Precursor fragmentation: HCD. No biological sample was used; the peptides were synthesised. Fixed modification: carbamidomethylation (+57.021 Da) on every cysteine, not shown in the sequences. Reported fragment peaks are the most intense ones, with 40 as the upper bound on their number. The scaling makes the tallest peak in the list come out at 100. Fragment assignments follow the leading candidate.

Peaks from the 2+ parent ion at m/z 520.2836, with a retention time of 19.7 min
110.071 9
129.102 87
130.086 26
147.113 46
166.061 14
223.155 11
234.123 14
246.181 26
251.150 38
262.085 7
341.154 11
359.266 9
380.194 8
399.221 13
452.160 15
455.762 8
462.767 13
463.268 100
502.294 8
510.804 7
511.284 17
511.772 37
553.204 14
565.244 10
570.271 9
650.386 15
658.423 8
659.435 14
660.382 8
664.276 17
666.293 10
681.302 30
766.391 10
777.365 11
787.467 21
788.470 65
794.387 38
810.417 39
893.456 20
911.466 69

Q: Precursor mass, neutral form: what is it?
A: Taking the proton mass 1.00728 off the m/z and then multiplying by 2 gives 1038.553 Da.

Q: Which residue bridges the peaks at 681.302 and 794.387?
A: Gap of 113.085 observed, consistent with residue mass 113.084 for leucine or isoleucine (L/I).

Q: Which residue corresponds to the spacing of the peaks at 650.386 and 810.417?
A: With a residue mass of 160.031, cysteine (C) with carbamidomethylation matches the gap of 160.031.

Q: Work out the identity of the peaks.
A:
m/z 129.102: y1-H2O
m/z 911.466: y7
m/z 147.113: y1
m/z 810.417: y6
m/z 794.387: b6
m/z 511.772: precursor-NH3(2+)
m/z 681.302: b5
m/z 246.181: y2
m/z 130.086: y1-NH3
m/z 893.456: b7
m/z 664.276: b5-NH3
m/z 511.284: precursor-H2O(2+)
m/z 650.386: y5
m/z 452.160: internal CYQ
m/z 553.204: internal TCYQ
m/z 341.154: b5(2+)
m/z 777.365: b6-NH3
m/z 565.244: internal CYQI
m/z 766.391: a6
m/z 359.266: y3
m/z 262.085: internal TC

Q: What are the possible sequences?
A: KTCYQIVK
Conf.: 99%

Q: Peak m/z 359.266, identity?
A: m/z: 359.266 | Ion: y3 | Description: the last 3 residues (IVK), charge 1+